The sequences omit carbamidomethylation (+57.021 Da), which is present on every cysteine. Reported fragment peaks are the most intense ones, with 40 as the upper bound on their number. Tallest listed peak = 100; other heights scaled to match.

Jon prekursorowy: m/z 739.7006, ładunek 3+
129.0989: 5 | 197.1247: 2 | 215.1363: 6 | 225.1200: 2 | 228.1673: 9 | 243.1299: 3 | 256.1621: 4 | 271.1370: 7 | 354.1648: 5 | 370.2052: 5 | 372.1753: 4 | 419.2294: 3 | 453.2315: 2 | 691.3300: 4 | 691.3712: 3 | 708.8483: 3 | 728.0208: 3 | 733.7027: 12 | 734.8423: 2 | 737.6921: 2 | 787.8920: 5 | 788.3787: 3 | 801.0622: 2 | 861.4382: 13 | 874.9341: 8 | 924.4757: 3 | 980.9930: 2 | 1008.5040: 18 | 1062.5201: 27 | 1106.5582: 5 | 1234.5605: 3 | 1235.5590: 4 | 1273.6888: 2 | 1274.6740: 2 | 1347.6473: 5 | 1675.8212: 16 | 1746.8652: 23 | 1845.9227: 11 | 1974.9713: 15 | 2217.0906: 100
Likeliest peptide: ELEVATNLLNSDEKDLEER
Confidence in the match: 90%
Other contenders: nothing close
Formula: C92H153N25O38
Theoretical neutral mass: 2216.0808 Da
Intensity explained: 60%
Bonds covered: 7 of 18
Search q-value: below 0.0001
Organism: Cuniculiplasma divulgatum
Peak labels: 215.1363: a2; 354.1648: b3-H2O; 372.1753: b3; 453.2315: b4-H2O; 733.7027: precursor-H2O 3+; 787.8920: y13 2+; 1234.5605: y10; 1235.5590: y10 isotope; 1347.6473: y11; 1675.8212: y14; 1746.8652: y15; 1845.9227: y16; 1974.9713: y17; 2217.0906: precursor

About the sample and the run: Taxonomy: Cuniculiplasma divulgatum. Sample details: strain: S5 (JCM 30642T); material: cells; medium: modified DSMZ medium 88. Enzyme used for proteolysis: trypsin.